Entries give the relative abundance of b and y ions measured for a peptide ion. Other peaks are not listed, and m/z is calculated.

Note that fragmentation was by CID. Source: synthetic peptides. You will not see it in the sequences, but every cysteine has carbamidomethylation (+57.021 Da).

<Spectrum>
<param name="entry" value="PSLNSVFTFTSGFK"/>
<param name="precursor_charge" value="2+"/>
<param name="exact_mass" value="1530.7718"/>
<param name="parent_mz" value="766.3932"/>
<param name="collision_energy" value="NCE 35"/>
<peakList>
<ion mass="294.18" h="0.010" label="y2"/>
<ion mass="298.18" h="0.030" label="b3"/>
<ion mass="351.20" h="0.040" label="y3"/>
<ion mass="394.20" h="0.030" label="y7^2+"/>
<ion mass="412.22" h="0.120" label="b4"/>
<ion mass="438.23" h="0.060" label="y4"/>
<ion mass="499.25" h="0.030" label="b5"/>
<ion mass="539.28" h="0.120" label="y5"/>
<ion mass="598.32" h="0.100" label="b6"/>
<ion mass="617.81" h="0.010" label="y11^2+"/>
<ion mass="674.35" h="0.030" label="y12^2+"/>
<ion mass="686.35" h="0.140" label="y6"/>
<ion mass="717.87" h="0.050" label="y13^2+"/>
<ion mass="745.39" h="0.110" label="b7"/>
<ion mass="787.40" h="0.330" label="y7"/>
<ion mass="846.44" h="0.020" label="b8"/>
<ion mass="934.47" h="1.000" label="y8"/>
<ion mass="993.50" h="0.030" label="b9"/>
<ion mass="1033.54" h="0.260" label="y9"/>
<ion mass="1094.55" h="0.020" label="b10"/>
<ion mass="1120.57" h="0.270" label="y10"/>
<ion mass="1181.58" h="0.010" label="b11"/>
<ion mass="1234.61" h="0.230" label="y11"/>
<ion mass="1238.61" h="0.020" label="b12"/>
<ion mass="1347.69" h="0.120" label="y12"/>
<ion mass="1385.67" h="0.030" label="b13"/>
<ion mass="1434.73" h="0.050" label="y13"/>
</peakList>
</Spectrum>

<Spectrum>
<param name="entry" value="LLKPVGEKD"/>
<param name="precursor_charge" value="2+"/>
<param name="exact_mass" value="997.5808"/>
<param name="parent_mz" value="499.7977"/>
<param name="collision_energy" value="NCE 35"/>
<peakList>
<ion mass="227.18" h="0.110" label="b2"/>
<ion mass="262.14" h="0.080" label="y2"/>
<ion mass="355.27" h="0.040" label="b3"/>
<ion mass="386.71" h="0.500" label="y7^2+"/>
<ion mass="433.28" h="0.110" label="b8^2+"/>
<ion mass="443.26" h="0.110" label="y8^2+"/>
<ion mass="448.20" h="0.070" label="y4"/>
<ion mass="452.32" h="0.020" label="b4"/>
<ion mass="547.27" h="0.020" label="y5"/>
<ion mass="551.39" h="0.040" label="b5"/>
<ion mass="608.41" h="0.030" label="b6"/>
<ion mass="644.33" h="1.000" label="y6"/>
<ion mass="737.46" h="0.180" label="b7"/>
<ion mass="772.42" h="0.410" label="y7"/>
<ion mass="865.55" h="0.010" label="b8"/>
<ion mass="885.50" h="0.030" label="y8"/>
</peakList>
</Spectrum>

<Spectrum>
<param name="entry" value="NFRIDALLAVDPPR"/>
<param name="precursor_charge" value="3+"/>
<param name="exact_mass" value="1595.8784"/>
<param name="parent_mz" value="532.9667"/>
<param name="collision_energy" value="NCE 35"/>
<peakList>
<ion mass="185.12" h="0.030" label="y3^2+"/>
<ion mass="272.17" h="0.010" label="y2"/>
<ion mass="292.16" h="0.040" label="y5^2+"/>
<ion mass="327.68" h="0.070" label="y6^2+"/>
<ion mass="369.22" h="0.420" label="y3"/>
<ion mass="384.22" h="0.060" label="y7^2+"/>
<ion mass="415.73" h="0.050" label="b7^2+"/>
<ion mass="472.27" h="0.330" label="b8^2+"/>
<ion mass="476.28" h="0.010" label="y9^2+"/>
<ion mass="484.25" h="0.550" label="y4"/>
<ion mass="507.79" h="1.000" label="b9^2+"/>
<ion mass="557.32" h="0.490" label="b10^2+"/>
<ion mass="583.32" h="0.320" label="y5"/>
<ion mass="614.84" h="0.600" label="b11^2+"/>
<ion mass="654.36" h="0.180" label="y6"/>
<ion mass="663.36" h="0.010" label="b12^2+"/>
<ion mass="668.39" h="0.010" label="y12^2+"/>
<ion mass="717.37" h="0.020" label="b6"/>
<ion mass="767.44" h="0.020" label="y7"/>
<ion mass="830.45" h="0.090" label="b7"/>
<ion mass="943.54" h="0.070" label="b8"/>
<ion mass="1014.57" h="0.080" label="b9"/>
</peakList>
</Spectrum>

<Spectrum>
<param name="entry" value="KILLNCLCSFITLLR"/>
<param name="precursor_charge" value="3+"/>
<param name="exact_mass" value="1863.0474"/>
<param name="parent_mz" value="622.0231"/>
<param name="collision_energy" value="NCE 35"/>
<peakList>
<ion mass="201.15" h="0.013" label="y3^2+"/>
<ion mass="242.19" h="0.038" label="b2"/>
<ion mass="288.20" h="0.128" label="y2"/>
<ion mass="308.21" h="0.038" label="y5^2+"/>
<ion mass="355.27" h="0.064" label="b3"/>
<ion mass="371.72" h="0.064" label="b6^2+"/>
<ion mass="381.75" h="0.051" label="y6^2+"/>
<ion mass="401.29" h="0.282" label="y3"/>
<ion mass="425.26" h="0.103" label="y7^2+"/>
<ion mass="428.26" h="0.077" label="b7^2+"/>
<ion mass="468.35" h="0.205" label="b4"/>
<ion mass="502.33" h="0.872" label="y4"/>
<ion mass="505.28" h="0.103" label="y8^2+"/>
<ion mass="508.27" h="0.333" label="b8^2+"/>
<ion mass="551.79" h="0.179" label="b9^2+"/>
<ion mass="561.82" h="0.064" label="y9^2+"/>
<ion mass="582.40" h="0.128" label="b5"/>
<ion mass="615.42" h="1.000" label="y5"/>
<ion mass="641.84" h="0.090" label="y10^2+"/>
<ion mass="681.87" h="0.795" label="b11^2+"/>
<ion mass="698.86" h="0.103" label="y11^2+"/>
<ion mass="732.39" h="0.359" label="b12^2+"/>
<ion mass="742.43" h="0.115" label="b6"/>
<ion mass="755.40" h="0.205" label="y12^2+"/>
<ion mass="762.49" h="0.218" label="y6"/>
<ion mass="788.93" h="0.103" label="b13^2+"/>
<ion mass="811.94" h="0.256" label="y13^2+"/>
<ion mass="845.48" h="0.308" label="b14^2+"/>
<ion mass="849.52" h="0.295" label="y7"/>
<ion mass="855.51" h="0.115" label="b7"/>
<ion mass="868.48" h="0.051" label="y14^2+"/>
<ion mass="1009.55" h="0.231" label="y8"/>
<ion mass="1015.54" h="0.115" label="b8"/>
<ion mass="1102.57" h="0.038" label="b9"/>
<ion mass="1122.63" h="0.026" label="y9"/>
<ion mass="1249.64" h="0.026" label="b10"/>
</peakList>
</Spectrum>

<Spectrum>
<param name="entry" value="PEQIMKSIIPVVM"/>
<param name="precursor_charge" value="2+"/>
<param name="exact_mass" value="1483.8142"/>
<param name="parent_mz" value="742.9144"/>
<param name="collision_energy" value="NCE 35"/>
<peakList>
<ion mass="249.13" h="0.060" label="y2"/>
<ion mass="355.16" h="0.040" label="b3"/>
<ion mass="407.71" h="0.010" label="b7^2+"/>
<ion mass="445.25" h="0.480" label="y4"/>
<ion mass="468.25" h="0.040" label="b4"/>
<ion mass="558.33" h="0.110" label="y5"/>
<ion mass="565.84" h="0.030" label="y10^2+"/>
<ion mass="569.32" h="0.040" label="b10^2+"/>
<ion mass="599.29" h="0.080" label="b5"/>
<ion mass="618.85" h="0.270" label="b11^2+"/>
<ion mass="629.87" h="0.020" label="y11^2+"/>
<ion mass="668.39" h="0.370" label="b12^2+"/>
<ion mass="671.42" h="0.020" label="y6"/>
<ion mass="694.39" h="0.030" label="y12^2+"/>
<ion mass="727.38" h="0.050" label="b6"/>
<ion mass="814.41" h="0.020" label="b7"/>
<ion mass="886.54" h="0.030" label="y8"/>
<ion mass="927.50" h="0.110" label="b8"/>
<ion mass="1017.58" h="0.040" label="y9"/>
<ion mass="1040.58" h="1.000" label="b9"/>
<ion mass="1130.67" h="0.010" label="y10"/>
<ion mass="1236.70" h="0.080" label="b11"/>
<ion mass="1258.73" h="0.020" label="y11"/>
</peakList>
</Spectrum>

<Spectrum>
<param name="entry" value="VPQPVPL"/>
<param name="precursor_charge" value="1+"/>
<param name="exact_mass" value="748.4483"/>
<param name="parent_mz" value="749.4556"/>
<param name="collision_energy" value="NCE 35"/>
<peakList>
<ion mass="229.15" h="0.180" label="y2"/>
<ion mass="325.19" h="0.190" label="b3"/>
<ion mass="328.22" h="0.030" label="y3"/>
<ion mass="422.24" h="0.160" label="b4"/>
<ion mass="425.28" h="0.150" label="y4"/>
<ion mass="521.31" h="1.000" label="b5"/>
<ion mass="553.33" h="0.100" label="y5"/>
<ion mass="618.36" h="0.030" label="b6"/>
<ion mass="650.39" h="0.090" label="y6"/>
</peakList>
</Spectrum>

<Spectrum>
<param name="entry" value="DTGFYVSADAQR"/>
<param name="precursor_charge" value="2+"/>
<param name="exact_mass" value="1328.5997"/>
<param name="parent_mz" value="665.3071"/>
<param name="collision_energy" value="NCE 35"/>
<peakList>
<ion mass="217.08" h="0.020" label="b2"/>
<ion mass="274.10" h="0.040" label="b3"/>
<ion mass="303.18" h="0.040" label="y2"/>
<ion mass="373.69" h="0.020" label="y7^2+"/>
<ion mass="374.21" h="0.070" label="y3"/>
<ion mass="421.17" h="0.120" label="b4"/>
<ion mass="455.22" h="0.020" label="y8^2+"/>
<ion mass="489.24" h="0.180" label="y4"/>
<ion mass="528.76" h="0.070" label="y9^2+"/>
<ion mass="557.27" h="0.110" label="y10^2+"/>
<ion mass="560.28" h="0.220" label="y5"/>
<ion mass="584.24" h="0.420" label="b5"/>
<ion mass="607.79" h="0.110" label="y11^2+"/>
<ion mass="647.31" h="1.000" label="y6"/>
<ion mass="683.30" h="0.320" label="b6"/>
<ion mass="746.38" h="0.440" label="y7"/>
<ion mass="770.34" h="0.150" label="b7"/>
<ion mass="841.37" h="0.100" label="b8"/>
<ion mass="909.44" h="0.480" label="y8"/>
<ion mass="956.40" h="0.080" label="b9"/>
<ion mass="1027.44" h="0.050" label="b10"/>
<ion mass="1056.51" h="0.030" label="y9"/>
<ion mass="1113.53" h="0.050" label="y10"/>
<ion mass="1155.50" h="0.030" label="b11"/>
</peakList>
</Spectrum>

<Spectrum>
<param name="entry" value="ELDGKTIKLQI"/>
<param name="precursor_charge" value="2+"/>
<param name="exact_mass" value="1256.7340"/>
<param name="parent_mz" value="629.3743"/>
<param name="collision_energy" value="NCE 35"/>
<peakList>
<ion mass="243.13" h="0.280" label="b2"/>
<ion mass="260.16" h="0.140" label="y2"/>
<ion mass="272.14" h="0.021" label="b5^2+"/>
<ion mass="322.67" h="0.011" label="b6^2+"/>
<ion mass="358.16" h="0.054" label="b3"/>
<ion mass="373.24" h="0.194" label="y3"/>
<ion mass="379.21" h="0.021" label="b7^2+"/>
<ion mass="415.18" h="0.043" label="b4"/>
<ion mass="422.29" h="0.043" label="y7^2+"/>
<ion mass="443.26" h="0.032" label="b8^2+"/>
<ion mass="450.80" h="0.462" label="y8^2+"/>
<ion mass="499.80" h="0.172" label="b9^2+"/>
<ion mass="501.34" h="0.462" label="y4"/>
<ion mass="508.31" h="0.753" label="y9^2+"/>
<ion mass="543.28" h="0.161" label="b5"/>
<ion mass="563.83" h="1.000" label="b10^2+"/>
<ion mass="564.85" h="0.473" label="y10^2+"/>
<ion mass="614.42" h="0.333" label="y5"/>
<ion mass="644.33" h="0.097" label="b6"/>
<ion mass="715.47" h="0.785" label="y6"/>
<ion mass="757.41" h="0.398" label="b7"/>
<ion mass="843.57" h="0.129" label="y7"/>
<ion mass="885.50" h="0.323" label="b8"/>
<ion mass="900.59" h="0.409" label="y8"/>
<ion mass="998.59" h="0.559" label="b9"/>
<ion mass="1015.61" h="0.247" label="y9"/>
<ion mass="1126.65" h="0.032" label="b10"/>
<ion mass="1128.70" h="0.021" label="y10"/>
</peakList>
</Spectrum>

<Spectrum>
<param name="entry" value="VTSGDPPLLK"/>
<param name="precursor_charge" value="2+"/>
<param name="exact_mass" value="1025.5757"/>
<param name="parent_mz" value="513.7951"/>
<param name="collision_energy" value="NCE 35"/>
<peakList>
<ion mass="147.11" h="0.044" label="y1"/>
<ion mass="201.12" h="0.311" label="b2"/>
<ion mass="260.20" h="0.156" label="y2"/>
<ion mass="284.20" h="0.022" label="y5^2+"/>
<ion mass="345.18" h="0.022" label="b4"/>
<ion mass="373.28" h="0.022" label="y3"/>
<ion mass="413.74" h="0.178" label="y8^2+"/>
<ion mass="460.20" h="0.378" label="b5"/>
<ion mass="464.26" h="0.222" label="y9^2+"/>
<ion mass="470.33" h="0.044" label="y4"/>
<ion mass="567.39" h="0.622" label="y5"/>
<ion mass="654.31" h="0.067" label="b7"/>
<ion mass="682.41" h="0.067" label="y6"/>
<ion mass="739.43" h="0.111" label="y7"/>
<ion mass="767.39" h="0.222" label="b8"/>
<ion mass="826.47" h="1.000" label="y8"/>
<ion mass="880.48" h="0.311" label="b9"/>
<ion mass="927.51" h="0.044" label="y9"/>
</peakList>
</Spectrum>

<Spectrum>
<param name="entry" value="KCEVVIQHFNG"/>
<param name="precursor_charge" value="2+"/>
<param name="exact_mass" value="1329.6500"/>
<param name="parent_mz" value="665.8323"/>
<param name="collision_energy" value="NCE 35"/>
<peakList>
<ion mass="289.13" h="0.100" label="b2"/>
<ion mass="301.64" h="0.010" label="y5^2+"/>
<ion mass="337.15" h="0.130" label="y3"/>
<ion mass="358.18" h="0.020" label="y6^2+"/>
<ion mass="365.20" h="0.030" label="b6^2+"/>
<ion mass="407.71" h="0.030" label="y7^2+"/>
<ion mass="418.18" h="0.100" label="b3"/>
<ion mass="457.25" h="0.070" label="y8^2+"/>
<ion mass="474.21" h="0.490" label="y4"/>
<ion mass="497.76" h="0.760" label="b8^2+"/>
<ion mass="517.24" h="0.180" label="b4"/>
<ion mass="521.77" h="0.080" label="y9^2+"/>
<ion mass="571.29" h="0.940" label="b9^2+"/>
<ion mass="602.27" h="0.720" label="y5"/>
<ion mass="616.31" h="0.620" label="b5"/>
<ion mass="628.32" h="1.000" label="b10^2+"/>
<ion mass="715.35" h="0.580" label="y6"/>
<ion mass="729.40" h="0.730" label="b6"/>
<ion mass="814.42" h="0.520" label="y7"/>
<ion mass="857.45" h="0.520" label="b7"/>
<ion mass="913.49" h="0.220" label="y8"/>
<ion mass="994.51" h="0.470" label="b8"/>
<ion mass="1042.53" h="0.300" label="y9"/>
<ion mass="1141.58" h="0.060" label="b9"/>
<ion mass="1202.56" h="0.810" label="y10"/>
</peakList>
</Spectrum>

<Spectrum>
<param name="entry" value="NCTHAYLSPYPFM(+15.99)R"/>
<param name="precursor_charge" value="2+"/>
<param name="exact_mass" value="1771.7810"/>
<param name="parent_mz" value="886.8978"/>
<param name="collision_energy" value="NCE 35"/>
<peakList>
<ion mass="322.15" h="0.030" label="y2"/>
<ion mass="457.22" h="0.020" label="y7^2+"/>
<ion mass="469.22" h="0.010" label="y3"/>
<ion mass="513.19" h="0.150" label="b4"/>
<ion mass="513.76" h="0.020" label="y8^2+"/>
<ion mass="566.28" h="0.310" label="y4"/>
<ion mass="584.22" h="0.430" label="b5"/>
<ion mass="699.34" h="0.160" label="y11^2+"/>
<ion mass="729.34" h="0.060" label="y5"/>
<ion mass="747.29" h="0.370" label="b6"/>
<ion mass="749.86" h="0.120" label="y12^2+"/>
<ion mass="799.84" h="0.020" label="b13^2+"/>
<ion mass="826.39" h="0.720" label="y6"/>
<ion mass="829.88" h="0.060" label="y13^2+"/>
<ion mass="860.37" h="0.850" label="b7"/>
<ion mass="913.42" h="1.000" label="y7"/>
<ion mass="947.40" h="0.450" label="b8"/>
<ion mass="1026.51" h="0.470" label="y8"/>
<ion mass="1044.46" h="0.030" label="b9"/>
<ion mass="1189.57" h="0.640" label="y9"/>
<ion mass="1207.52" h="0.280" label="b10"/>
<ion mass="1260.61" h="0.260" label="y10"/>
<ion mass="1397.67" h="0.160" label="y11"/>
<ion mass="1498.71" h="0.050" label="y12"/>
<ion mass="1598.68" h="0.040" label="b13"/>
</peakList>
</Spectrum>

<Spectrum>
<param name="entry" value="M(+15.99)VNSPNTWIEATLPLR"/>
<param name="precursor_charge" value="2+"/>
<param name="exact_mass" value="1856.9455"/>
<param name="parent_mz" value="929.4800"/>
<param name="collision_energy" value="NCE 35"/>
<peakList>
<ion mass="361.15" h="0.060" label="b3"/>
<ion mass="385.26" h="1.000" label="y3"/>
<ion mass="448.19" h="0.200" label="b4"/>
<ion mass="498.34" h="0.570" label="y4"/>
<ion mass="599.39" h="0.420" label="y5"/>
<ion mass="600.34" h="0.080" label="y10^2+"/>
<ion mass="659.28" h="0.050" label="b6"/>
<ion mass="670.42" h="0.420" label="y6"/>
<ion mass="705.89" h="0.120" label="y12^2+"/>
<ion mass="749.41" h="0.080" label="y13^2+"/>
<ion mass="760.33" h="0.070" label="b7"/>
<ion mass="799.47" h="0.740" label="y7"/>
<ion mass="806.43" h="0.140" label="y14^2+"/>
<ion mass="855.96" h="0.020" label="y15^2+"/>
<ion mass="912.55" h="0.680" label="y8"/>
<ion mass="946.41" h="0.060" label="b8"/>
<ion mass="1059.49" h="0.190" label="b9"/>
<ion mass="1098.63" h="0.320" label="y9"/>
<ion mass="1188.54" h="0.160" label="b10"/>
<ion mass="1199.68" h="0.140" label="y10"/>
<ion mass="1259.57" h="0.170" label="b11"/>
<ion mass="1313.72" h="0.060" label="y11"/>
<ion mass="1360.62" h="0.260" label="b12"/>
<ion mass="1410.77" h="0.830" label="y12"/>
<ion mass="1473.70" h="0.420" label="b13"/>
<ion mass="1497.81" h="0.250" label="y13"/>
<ion mass="1611.85" h="0.210" label="y14"/>
<ion mass="1683.84" h="0.030" label="b15"/>
</peakList>
</Spectrum>